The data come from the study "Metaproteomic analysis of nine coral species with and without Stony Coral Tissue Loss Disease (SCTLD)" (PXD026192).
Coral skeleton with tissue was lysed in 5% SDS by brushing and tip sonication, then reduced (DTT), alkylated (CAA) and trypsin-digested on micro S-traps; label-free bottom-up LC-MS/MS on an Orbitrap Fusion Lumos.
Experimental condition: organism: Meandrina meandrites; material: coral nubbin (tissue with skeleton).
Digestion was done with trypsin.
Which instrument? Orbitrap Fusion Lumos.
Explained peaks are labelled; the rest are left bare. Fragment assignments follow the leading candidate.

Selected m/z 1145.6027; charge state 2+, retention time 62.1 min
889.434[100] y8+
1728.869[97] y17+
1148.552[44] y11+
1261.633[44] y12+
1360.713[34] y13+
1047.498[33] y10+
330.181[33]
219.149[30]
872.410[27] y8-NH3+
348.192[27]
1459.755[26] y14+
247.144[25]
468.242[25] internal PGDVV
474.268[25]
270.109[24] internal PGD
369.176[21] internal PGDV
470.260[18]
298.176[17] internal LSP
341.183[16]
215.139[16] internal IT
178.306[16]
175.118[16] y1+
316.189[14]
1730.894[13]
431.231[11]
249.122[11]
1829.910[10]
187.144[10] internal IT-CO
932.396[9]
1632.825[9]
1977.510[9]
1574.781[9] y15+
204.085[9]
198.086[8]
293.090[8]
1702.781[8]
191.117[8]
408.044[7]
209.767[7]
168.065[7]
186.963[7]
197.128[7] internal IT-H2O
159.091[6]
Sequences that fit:
  FITLSPGDVVITGTPPGVGC[Carbamidomethyl]FR, highly likely, 90%
Mods: carbamidomethylation on C20; Calculated mass: 2289.1827 Da; Backbone bonds with an ion: 9 of 21; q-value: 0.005